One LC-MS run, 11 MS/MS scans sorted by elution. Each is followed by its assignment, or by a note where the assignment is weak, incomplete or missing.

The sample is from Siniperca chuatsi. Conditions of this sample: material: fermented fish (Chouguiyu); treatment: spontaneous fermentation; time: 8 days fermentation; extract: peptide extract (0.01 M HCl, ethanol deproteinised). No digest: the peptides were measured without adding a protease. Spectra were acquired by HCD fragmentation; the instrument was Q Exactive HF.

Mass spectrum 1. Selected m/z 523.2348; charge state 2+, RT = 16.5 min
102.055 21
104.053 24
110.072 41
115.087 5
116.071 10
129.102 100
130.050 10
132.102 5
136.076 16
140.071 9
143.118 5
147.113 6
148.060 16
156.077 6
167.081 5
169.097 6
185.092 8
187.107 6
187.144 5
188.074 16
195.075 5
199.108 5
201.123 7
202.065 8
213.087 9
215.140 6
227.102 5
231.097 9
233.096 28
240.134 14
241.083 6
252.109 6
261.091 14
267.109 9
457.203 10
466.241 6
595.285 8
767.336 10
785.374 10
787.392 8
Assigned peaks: imm. E 102.055 | imm. M 104.053 | imm. H 110.072 | a2 233.096 | b2 261.091 | y4 457.203 | y8 785.374
Matches: {"MESAGIHETA": 0.35}

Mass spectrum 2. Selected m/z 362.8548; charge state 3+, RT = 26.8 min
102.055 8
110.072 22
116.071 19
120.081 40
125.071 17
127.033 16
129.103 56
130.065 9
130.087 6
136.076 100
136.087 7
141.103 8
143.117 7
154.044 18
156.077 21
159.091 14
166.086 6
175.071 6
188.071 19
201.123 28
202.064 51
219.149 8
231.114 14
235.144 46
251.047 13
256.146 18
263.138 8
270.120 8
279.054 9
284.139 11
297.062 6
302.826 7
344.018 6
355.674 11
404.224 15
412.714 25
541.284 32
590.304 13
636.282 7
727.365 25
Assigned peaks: imm. H 110.072 | imm. Y 136.076 | y1 156.077 | imm. W 159.091 | a2 235.144 | b2 263.138 | y5-17^2 355.674 | y6^2 412.714 | y4 541.284 | y5 727.365
Matches: {"VYPWTQRH": 0.85}
Mods: none; Calculated monoisotopic mass: 1085.5407 Da; Matched intensity: 40%

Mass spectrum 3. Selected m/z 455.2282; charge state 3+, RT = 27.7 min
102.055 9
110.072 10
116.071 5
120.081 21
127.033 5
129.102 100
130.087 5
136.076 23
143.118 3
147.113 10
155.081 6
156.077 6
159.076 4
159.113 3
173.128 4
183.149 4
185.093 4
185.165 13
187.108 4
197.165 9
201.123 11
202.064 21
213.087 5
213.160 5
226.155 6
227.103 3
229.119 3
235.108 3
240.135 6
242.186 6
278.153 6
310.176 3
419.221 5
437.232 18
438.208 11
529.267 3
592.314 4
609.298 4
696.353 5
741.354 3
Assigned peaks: imm. E 102.055 | imm. H 110.072 | y1-18 129.102 | y1-17 130.087 | imm. Y 136.076 | a2 143.118 | y1 147.113 | y2 278.153 | y5 592.314 | b6 609.298
Matches: {"GIHETAYNSIMK": 0.90}
Mods: none; Calculated monoisotopic mass: 1362.6602 Da; Matched intensity: 46%

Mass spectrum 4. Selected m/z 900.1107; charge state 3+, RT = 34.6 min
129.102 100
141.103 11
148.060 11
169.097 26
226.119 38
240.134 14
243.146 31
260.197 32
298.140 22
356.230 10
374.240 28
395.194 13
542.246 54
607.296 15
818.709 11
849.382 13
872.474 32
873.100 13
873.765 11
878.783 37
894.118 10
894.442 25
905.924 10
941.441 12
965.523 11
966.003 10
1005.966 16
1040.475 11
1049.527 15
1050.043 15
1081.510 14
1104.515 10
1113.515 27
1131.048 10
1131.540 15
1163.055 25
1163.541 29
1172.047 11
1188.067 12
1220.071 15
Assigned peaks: y2 260.197 | b3 356.230 | y3 374.240 | b14^2 849.382 | prec-64^3 878.783 | prec-17^3 894.442 | b15^2 905.924 | b16^2 941.441 | b17^2 1005.966 | b18-18^2 1040.475 | b19-18^2 1104.515 | b19^2 1113.515 | b20^2 1163.055 | y20-17^2 1163.541 | y20^2 1172.047 | b21^2 1220.071
Matches: {"KVQHEM(ox)EEAQERADIAESQVNKL": 0.90}
Mods: oxidation on M6; Calculated monoisotopic mass: 2697.3028 Da; Matched intensity: 38%

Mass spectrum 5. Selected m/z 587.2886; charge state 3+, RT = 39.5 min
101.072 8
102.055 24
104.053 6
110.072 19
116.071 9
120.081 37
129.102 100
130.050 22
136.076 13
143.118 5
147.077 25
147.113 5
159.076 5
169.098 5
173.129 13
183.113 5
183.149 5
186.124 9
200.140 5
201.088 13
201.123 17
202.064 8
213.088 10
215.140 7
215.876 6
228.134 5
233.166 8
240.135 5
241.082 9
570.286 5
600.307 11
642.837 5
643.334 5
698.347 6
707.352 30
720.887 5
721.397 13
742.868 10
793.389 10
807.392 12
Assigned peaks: imm. Q 101.072 | a1 102.055 | y1-17 130.050 | y1 147.077 | b10^2 600.307 | b12-18^2 698.347 | b12^2 707.352 | b13^2 742.868 | b14^2 807.392
Matches: {"ESRVRELEAEVDAEQ": 0.90}
Mods: none; Calculated monoisotopic mass: 1758.8384 Da; Matched intensity: 28%

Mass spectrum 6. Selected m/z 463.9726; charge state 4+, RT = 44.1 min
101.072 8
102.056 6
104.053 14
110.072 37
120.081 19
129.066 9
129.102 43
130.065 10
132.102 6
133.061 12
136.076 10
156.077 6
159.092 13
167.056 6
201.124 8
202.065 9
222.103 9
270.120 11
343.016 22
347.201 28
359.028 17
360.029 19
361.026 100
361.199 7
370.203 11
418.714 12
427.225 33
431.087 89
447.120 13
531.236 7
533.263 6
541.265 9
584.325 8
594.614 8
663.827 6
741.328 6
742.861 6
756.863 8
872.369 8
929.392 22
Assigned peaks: a2 101.072 | imm. M 104.053 | imm. H 110.072 | b2 129.066 | y1 133.061 | imm. W 159.092 | y2 270.120 | y7-17^2 418.714 | y7^2 427.225 | y9^2 533.263 | y15^3 594.614
Matches: {"AGMARDWPDARGIWHN": 0.90}
Mods: none; Calculated monoisotopic mass: 1851.8587 Da; Matched intensity: 24%

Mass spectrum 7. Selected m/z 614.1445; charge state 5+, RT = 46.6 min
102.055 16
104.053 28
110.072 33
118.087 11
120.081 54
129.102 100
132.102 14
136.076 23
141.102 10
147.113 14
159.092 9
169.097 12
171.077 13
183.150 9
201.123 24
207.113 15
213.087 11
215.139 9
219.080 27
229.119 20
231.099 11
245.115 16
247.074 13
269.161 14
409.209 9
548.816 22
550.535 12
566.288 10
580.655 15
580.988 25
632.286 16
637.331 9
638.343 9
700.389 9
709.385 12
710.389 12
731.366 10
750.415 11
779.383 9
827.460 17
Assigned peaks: no assignments
Matches: not identified

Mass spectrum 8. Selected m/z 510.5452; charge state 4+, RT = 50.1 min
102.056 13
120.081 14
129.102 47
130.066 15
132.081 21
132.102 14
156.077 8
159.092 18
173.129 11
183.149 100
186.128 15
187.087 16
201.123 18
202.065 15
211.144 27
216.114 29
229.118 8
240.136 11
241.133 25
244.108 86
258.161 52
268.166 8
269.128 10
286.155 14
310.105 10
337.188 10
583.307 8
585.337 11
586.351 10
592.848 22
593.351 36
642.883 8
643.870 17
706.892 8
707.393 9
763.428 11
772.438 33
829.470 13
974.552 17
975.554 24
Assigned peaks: no assignments
Matches: none found

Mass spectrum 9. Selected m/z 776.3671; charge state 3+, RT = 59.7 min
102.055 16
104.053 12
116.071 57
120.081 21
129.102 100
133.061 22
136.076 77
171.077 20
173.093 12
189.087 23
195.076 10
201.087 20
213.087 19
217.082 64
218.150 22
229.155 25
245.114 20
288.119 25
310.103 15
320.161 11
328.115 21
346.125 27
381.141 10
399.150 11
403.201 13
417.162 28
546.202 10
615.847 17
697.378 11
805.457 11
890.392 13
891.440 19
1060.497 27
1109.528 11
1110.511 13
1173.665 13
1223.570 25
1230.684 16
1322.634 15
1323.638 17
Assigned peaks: imm. E 102.055 | imm. F 120.081 | imm. Y 136.076 | y9 1060.497 | y10 1223.570
Matches: {"KVEEGREFEYDAYIIHAEE": 0.60}

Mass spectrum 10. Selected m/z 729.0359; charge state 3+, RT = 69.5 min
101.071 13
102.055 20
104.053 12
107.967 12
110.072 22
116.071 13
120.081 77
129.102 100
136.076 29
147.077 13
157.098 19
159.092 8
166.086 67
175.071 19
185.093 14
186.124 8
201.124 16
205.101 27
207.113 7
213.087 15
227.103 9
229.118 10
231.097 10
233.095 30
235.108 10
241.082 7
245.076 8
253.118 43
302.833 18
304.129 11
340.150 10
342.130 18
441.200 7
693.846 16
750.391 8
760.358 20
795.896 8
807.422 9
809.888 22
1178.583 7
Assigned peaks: no assignments
Matches: unidentified

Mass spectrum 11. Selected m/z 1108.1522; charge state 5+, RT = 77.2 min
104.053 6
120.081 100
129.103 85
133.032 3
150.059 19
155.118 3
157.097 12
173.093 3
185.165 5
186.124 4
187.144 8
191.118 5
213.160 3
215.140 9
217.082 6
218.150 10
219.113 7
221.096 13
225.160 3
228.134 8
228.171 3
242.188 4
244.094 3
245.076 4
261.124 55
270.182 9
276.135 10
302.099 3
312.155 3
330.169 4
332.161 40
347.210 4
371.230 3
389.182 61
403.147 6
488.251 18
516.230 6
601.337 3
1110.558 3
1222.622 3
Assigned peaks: no assignments
Matches: no confident match